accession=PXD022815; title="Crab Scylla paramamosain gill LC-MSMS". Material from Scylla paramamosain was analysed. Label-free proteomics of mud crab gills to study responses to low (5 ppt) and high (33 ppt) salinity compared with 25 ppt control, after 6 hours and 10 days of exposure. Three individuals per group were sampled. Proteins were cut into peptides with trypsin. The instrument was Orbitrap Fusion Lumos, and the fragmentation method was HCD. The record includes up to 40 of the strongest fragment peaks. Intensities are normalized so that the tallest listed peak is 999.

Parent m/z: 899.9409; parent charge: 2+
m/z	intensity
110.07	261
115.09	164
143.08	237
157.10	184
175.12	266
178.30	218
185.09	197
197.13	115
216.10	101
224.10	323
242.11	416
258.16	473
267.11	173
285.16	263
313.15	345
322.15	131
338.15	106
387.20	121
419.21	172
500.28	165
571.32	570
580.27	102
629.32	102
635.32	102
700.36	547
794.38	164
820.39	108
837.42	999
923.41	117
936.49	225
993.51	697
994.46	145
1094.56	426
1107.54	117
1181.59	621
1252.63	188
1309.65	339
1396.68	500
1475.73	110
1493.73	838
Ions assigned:
| m/z | ion |
|---|---|
| 110.07 | imm. H |
| 115.09 | a2 |
| 143.08 | b2 |
| 175.12 | y1 |
| 258.16 | y2-CH4SO |
| 322.15 | y2 |
| 387.20 | y3-CH4SO |
| 500.28 | y4-CH4SO |
| 571.32 | y5-CH4SO |
| 635.32 | y5 |
| 700.36 | y6-CH4SO |
| 820.39 | y16-NH3 2+ |
| 837.42 | y7-CH4SO |
| 936.49 | y8-CH4SO |
| 993.51 | y9-CH4SO |
| 1094.56 | y10-CH4SO |
| 1181.59 | y11-CH4SO |
| 1252.63 | y12-CH4SO |
| 1309.65 | y13-CH4SO |
| 1396.68 | y14-CH4SO |
| 1493.73 | y15-CH4SO |
Top candidate: AAVPSGASTGVHEALEM[+15.9949]R, probability 60%